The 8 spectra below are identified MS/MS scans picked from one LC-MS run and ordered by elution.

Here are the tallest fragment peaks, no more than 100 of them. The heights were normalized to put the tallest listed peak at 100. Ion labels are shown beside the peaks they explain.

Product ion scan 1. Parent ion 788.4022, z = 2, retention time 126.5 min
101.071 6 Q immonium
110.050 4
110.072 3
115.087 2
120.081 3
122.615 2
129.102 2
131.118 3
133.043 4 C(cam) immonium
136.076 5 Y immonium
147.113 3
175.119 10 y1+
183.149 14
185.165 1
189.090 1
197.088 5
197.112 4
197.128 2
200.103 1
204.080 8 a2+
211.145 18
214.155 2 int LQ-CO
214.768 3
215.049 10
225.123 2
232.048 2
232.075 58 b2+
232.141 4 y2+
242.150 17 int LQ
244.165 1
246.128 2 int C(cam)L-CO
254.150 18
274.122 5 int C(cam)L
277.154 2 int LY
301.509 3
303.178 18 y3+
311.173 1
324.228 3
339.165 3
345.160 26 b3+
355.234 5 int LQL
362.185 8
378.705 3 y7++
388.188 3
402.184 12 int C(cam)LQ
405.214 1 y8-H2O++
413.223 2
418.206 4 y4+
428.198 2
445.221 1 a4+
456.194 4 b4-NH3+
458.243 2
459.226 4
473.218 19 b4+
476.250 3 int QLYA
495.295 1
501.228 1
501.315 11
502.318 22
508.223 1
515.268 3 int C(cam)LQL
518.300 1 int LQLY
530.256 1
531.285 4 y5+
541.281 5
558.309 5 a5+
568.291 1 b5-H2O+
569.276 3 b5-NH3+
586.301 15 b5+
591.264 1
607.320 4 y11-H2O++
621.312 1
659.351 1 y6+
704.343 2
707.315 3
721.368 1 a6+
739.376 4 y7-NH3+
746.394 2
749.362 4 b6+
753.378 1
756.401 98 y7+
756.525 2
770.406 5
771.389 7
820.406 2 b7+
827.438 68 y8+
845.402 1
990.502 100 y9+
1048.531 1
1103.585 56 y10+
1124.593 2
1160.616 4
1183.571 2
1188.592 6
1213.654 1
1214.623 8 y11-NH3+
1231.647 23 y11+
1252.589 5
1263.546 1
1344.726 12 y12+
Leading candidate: AC(cam)LQLYAPQLDAGR
How sure: 99%

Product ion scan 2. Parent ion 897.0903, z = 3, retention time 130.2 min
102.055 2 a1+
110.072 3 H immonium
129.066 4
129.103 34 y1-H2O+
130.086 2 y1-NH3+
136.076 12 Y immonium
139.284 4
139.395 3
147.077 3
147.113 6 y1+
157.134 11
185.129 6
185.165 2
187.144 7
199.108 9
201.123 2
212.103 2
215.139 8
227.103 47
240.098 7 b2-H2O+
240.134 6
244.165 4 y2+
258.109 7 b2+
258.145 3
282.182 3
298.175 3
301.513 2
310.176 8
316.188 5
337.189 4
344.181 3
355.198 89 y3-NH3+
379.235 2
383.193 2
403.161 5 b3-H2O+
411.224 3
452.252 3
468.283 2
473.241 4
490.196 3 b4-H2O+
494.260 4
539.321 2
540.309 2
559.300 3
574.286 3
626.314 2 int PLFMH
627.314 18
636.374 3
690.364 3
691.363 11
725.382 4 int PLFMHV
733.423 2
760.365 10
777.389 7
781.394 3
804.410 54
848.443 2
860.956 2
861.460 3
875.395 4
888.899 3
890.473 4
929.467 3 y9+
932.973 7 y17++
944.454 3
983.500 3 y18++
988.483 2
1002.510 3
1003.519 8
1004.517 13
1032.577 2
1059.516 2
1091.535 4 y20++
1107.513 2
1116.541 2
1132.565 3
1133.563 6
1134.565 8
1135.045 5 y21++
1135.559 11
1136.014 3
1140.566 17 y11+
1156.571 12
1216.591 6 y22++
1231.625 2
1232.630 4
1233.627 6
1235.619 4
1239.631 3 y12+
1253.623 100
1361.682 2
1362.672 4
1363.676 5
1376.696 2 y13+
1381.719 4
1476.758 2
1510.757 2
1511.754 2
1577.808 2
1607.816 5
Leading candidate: EQYSSETPLFMHVPNPASSSQQPK
How sure: 90%

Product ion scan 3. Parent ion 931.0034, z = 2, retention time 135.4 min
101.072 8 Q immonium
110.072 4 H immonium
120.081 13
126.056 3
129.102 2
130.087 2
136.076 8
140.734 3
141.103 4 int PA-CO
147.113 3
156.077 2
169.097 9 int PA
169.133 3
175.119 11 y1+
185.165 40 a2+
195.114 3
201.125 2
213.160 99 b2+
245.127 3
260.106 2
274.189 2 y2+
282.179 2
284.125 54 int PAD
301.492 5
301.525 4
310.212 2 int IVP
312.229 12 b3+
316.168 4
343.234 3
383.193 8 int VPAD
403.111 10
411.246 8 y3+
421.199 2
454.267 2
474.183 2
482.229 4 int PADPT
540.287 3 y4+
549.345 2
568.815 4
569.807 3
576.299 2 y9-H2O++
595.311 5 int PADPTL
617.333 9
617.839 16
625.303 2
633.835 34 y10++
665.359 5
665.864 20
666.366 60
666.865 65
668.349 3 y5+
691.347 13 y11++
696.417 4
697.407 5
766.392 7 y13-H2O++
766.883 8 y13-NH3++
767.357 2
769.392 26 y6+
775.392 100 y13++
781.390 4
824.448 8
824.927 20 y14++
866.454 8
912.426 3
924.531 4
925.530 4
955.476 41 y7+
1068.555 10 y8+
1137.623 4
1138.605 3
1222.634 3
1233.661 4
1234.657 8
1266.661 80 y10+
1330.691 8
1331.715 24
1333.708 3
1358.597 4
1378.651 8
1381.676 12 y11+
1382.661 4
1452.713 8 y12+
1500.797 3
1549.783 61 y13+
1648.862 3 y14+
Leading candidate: VIVPADPTLWTQEHVR
How sure: 99%

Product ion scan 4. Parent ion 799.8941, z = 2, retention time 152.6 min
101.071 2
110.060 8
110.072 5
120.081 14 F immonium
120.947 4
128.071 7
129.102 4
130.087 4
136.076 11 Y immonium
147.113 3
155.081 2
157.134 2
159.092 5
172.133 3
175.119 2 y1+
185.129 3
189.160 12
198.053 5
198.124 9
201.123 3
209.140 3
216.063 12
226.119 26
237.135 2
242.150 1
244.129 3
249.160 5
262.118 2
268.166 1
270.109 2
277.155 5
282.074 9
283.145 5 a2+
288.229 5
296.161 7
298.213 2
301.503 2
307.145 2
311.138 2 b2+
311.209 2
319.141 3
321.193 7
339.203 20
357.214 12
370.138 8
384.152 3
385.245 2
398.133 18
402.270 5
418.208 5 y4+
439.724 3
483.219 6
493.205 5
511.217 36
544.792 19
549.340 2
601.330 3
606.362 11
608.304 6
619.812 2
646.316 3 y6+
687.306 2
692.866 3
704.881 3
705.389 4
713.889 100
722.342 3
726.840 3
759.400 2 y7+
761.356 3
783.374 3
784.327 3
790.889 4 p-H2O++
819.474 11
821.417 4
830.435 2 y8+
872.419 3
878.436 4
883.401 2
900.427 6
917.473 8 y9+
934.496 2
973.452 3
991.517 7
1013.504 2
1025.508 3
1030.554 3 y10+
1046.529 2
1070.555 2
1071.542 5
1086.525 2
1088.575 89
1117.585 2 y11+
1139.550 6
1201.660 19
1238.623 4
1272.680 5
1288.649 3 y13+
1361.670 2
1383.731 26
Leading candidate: FYGNSLSAILDGEGR
How sure: 90%

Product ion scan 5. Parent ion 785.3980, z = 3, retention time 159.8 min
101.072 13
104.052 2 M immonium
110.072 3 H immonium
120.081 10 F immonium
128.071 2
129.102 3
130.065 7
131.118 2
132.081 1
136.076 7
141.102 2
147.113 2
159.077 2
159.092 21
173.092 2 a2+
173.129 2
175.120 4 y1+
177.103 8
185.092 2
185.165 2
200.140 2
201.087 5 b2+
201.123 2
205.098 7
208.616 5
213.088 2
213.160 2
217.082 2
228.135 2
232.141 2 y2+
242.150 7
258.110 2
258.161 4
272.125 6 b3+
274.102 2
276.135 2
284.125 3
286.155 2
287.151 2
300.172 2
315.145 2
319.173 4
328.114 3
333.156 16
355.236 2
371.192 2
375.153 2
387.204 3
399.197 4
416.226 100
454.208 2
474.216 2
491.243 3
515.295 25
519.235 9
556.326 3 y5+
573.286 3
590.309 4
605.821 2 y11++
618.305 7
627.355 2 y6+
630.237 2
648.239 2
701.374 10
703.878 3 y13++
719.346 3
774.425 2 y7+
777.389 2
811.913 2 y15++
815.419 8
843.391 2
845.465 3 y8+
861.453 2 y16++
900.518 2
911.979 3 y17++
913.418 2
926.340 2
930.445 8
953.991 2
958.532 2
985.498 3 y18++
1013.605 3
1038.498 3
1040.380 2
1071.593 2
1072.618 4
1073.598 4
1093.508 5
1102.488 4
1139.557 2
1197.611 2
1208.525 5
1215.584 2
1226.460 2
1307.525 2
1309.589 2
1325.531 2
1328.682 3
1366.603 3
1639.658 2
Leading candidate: AEALM(ox)TVTDPVHDIAFAPNLGR
How sure: 90%

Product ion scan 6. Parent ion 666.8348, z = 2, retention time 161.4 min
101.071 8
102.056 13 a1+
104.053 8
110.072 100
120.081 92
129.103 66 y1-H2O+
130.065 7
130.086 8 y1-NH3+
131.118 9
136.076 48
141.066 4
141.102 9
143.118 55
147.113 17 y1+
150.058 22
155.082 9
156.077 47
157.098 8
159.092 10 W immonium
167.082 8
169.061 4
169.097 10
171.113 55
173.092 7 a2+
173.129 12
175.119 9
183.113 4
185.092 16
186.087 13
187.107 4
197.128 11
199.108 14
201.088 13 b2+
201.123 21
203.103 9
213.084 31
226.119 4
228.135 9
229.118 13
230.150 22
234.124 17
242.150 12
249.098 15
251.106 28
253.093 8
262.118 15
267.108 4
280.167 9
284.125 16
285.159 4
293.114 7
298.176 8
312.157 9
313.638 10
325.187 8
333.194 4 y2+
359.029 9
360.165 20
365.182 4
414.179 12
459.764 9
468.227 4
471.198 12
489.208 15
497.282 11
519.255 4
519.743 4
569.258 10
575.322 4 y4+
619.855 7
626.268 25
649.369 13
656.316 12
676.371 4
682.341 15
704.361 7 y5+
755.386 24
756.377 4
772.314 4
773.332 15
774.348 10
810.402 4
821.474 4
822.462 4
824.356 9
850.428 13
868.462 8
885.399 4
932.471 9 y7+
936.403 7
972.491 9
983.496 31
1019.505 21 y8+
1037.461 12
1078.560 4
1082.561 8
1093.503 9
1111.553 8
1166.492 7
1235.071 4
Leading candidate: EAISDLEELWK
How sure: 90%

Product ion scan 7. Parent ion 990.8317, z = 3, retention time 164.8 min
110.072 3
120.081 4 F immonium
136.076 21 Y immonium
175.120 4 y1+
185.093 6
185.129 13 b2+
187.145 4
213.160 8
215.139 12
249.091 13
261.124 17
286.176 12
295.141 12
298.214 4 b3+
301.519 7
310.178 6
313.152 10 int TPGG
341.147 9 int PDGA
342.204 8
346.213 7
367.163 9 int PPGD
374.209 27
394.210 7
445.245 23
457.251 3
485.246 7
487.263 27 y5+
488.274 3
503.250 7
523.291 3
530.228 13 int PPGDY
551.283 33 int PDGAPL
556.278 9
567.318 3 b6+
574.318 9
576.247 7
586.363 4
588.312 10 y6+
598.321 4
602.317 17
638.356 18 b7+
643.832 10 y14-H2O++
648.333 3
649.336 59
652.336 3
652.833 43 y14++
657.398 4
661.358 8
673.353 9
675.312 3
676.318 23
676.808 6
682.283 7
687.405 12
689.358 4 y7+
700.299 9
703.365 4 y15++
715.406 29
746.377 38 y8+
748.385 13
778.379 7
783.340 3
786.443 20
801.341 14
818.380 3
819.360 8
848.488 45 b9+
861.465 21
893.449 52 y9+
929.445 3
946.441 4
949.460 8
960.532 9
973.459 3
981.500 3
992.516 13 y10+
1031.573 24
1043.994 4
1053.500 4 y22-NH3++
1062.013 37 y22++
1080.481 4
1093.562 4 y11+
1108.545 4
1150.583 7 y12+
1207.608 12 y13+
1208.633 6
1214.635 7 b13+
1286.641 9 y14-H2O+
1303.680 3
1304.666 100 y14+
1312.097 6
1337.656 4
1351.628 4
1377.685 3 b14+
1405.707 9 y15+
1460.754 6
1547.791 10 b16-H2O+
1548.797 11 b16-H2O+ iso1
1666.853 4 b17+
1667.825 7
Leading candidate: LALPDGAPLPPGDYSTTPGGTVFGTTPGGTR
How sure: 99%
Likely interfering peptide: TLAFSSDNIAVLSGAAESVK (2+, m/z 990.52): b2+ 215.139, b3+ 286.176, y8+ 748.385, y9+ 861.465, b9+ 949.460, y10+ 960.532, y11+ 1031.573, y15+ 1460.754

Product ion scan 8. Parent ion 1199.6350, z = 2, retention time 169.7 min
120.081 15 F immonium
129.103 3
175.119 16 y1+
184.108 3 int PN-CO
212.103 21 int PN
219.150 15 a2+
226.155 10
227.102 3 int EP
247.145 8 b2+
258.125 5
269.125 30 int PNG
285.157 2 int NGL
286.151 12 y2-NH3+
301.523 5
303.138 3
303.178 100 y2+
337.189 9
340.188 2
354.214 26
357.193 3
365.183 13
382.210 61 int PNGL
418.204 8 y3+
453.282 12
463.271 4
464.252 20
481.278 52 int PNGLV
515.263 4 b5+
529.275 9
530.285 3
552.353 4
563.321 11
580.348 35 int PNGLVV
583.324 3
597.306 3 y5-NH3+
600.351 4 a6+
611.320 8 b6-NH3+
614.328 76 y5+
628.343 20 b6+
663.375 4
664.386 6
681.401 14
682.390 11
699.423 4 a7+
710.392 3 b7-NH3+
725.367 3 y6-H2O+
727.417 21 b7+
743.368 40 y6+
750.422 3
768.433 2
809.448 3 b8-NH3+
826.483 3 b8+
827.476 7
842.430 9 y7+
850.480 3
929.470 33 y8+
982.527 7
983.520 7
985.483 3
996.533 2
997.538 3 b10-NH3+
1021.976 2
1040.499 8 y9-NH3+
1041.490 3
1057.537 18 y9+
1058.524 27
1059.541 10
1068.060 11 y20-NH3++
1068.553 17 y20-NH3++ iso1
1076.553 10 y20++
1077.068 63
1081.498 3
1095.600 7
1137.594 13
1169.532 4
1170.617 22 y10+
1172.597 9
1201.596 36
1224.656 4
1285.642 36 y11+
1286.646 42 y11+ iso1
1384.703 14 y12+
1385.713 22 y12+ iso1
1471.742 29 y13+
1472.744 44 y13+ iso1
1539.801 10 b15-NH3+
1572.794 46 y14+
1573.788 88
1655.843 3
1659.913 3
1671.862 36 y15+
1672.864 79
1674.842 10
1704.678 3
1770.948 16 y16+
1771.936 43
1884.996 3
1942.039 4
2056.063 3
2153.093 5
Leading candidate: FVPNGLVVTSVDIQSVEPVDQR
How sure: 99%

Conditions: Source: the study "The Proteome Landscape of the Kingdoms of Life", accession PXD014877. Conditions of this sample: organism: Gallus gallus; fraction: high-pH fraction 7. The protein sample was treated with trypsin for digestion. For these measurements the instrument was Q Exactive and fragmentation was done by HCD.